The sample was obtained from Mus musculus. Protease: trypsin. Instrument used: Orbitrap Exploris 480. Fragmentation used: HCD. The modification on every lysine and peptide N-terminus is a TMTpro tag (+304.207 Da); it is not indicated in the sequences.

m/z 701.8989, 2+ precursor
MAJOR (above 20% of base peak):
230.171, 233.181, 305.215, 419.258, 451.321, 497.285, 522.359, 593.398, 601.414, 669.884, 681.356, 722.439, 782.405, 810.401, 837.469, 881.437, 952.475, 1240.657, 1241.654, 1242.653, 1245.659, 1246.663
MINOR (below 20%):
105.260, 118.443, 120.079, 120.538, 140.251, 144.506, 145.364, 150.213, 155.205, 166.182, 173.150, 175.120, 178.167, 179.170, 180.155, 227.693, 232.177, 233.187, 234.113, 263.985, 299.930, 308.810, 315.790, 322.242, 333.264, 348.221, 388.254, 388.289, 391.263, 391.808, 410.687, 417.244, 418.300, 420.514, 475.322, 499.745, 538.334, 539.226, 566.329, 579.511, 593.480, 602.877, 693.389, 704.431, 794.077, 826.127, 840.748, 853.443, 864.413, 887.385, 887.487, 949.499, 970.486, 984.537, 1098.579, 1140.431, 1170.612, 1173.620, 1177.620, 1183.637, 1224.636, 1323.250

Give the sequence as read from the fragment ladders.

Precursor (2+) at m/z 701.8989: neutral mass 1401.783 Da.

y ladder, read from the C-terminal end, beginning with water plus a proton (19.018):
y1 451.321: +432.303 = K(+304.21)
y2 522.359: +71.038 = A
y3 593.398: +71.039 = A
y4 722.439: +129.041 = E
y5 837.469: +115.030 = D
y6 984.537: +147.068 = F
Beyond the last y ion, up to the whole peptide (MH+): 418.25 = N with the terminal +304.21

The b series is read from the N-terminus and starts from a proton (1.007):
b1 419.258: +418.251 = N with the terminal +304.21
b2 566.329: +147.071 = F
b3 681.356: +115.027 = D
b4 810.401: +129.045 = E
b5 881.437: +71.036 = A
b6 952.475: +71.038 = A
Step from the last b ion to MH+ less water: 432.30 = K(+304.21)

Answer: the peptide is NFDEAAK, with calculated mass 1401.775 Da.

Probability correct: 0.99
Ions assigned: 120.079: immonium F | 305.215: whole tag | 391.263: a_1 | 419.258: b_1 | 451.321: y_1 | 522.359: y_2 | 538.334: a_2 | 566.329: b_2 | 593.398: y_3 | 681.356: b_3 | 693.389: p-17^2 | 704.431: y_4-18 | 722.439: y_4 | 782.405: a_4 | 810.401: b_4 | 837.469: y_5 | 853.443: a_5 | 864.413: b_5-17 | 881.437: b_5 | 952.475: b_6 | 984.537: y_6